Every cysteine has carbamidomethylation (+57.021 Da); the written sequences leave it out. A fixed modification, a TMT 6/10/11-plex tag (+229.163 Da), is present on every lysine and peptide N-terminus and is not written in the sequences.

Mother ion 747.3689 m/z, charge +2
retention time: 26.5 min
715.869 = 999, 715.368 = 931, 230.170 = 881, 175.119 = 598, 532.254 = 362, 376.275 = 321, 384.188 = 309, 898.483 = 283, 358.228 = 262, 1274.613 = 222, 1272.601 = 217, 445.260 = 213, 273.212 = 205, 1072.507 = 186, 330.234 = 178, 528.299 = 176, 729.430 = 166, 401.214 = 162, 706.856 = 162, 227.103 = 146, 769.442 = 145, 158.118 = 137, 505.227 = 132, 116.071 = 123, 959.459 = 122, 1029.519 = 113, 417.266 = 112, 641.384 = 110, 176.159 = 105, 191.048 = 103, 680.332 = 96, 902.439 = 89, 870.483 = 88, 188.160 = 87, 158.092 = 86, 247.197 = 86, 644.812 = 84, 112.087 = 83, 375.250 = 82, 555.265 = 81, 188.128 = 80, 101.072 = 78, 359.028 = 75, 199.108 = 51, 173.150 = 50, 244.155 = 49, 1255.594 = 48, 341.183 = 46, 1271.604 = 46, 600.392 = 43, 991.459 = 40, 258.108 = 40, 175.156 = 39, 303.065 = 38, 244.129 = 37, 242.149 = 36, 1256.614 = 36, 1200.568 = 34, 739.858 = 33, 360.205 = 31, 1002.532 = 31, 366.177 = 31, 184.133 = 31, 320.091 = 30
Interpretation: QSM[Oxidation]LQEMPER - 0.99
Molecular formula: C58[13C]4H105N16[15N]O21S2
Explained intensity: 63%
Bond coverage: 6 of 9
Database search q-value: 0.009
Source protein: Ubiquinol-cytochrome-c reductase complex assembly factor 3 (Uqcc3, Q8K2T4)
Location: 36-45
Precursor neutral mass: 1492.723 Da
Order not shown by the fragments: L4-E6, P8-E9
Fragment assignments: imm Q = 101.072; imm R-NH3 = 112.087; y1-NH3 = 158.092; y1 = 175.119; cleaved tag = 230.170; a1 = 330.234; b1 = 358.228; y3-NH3 = 384.188; y3 = 401.214; a2 = 417.266; b2 = 445.260; b3-CH4SO = 528.299; y4 = 532.254; b4-CH4SO = 641.384; prec-CH4SO(2+) = 715.368; prec-CH4SO(2+) 13C = 715.869; b5-CH4SO = 769.442; b6-CH4SO = 898.483; y7 = 902.439; b7-CH4SO = 1029.519; y9-CH4SO = 1072.507

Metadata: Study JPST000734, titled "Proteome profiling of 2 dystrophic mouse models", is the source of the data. The sample derives from Mus musculus. The protease here was trypsin. Acquisition: HCD on Q Exactive.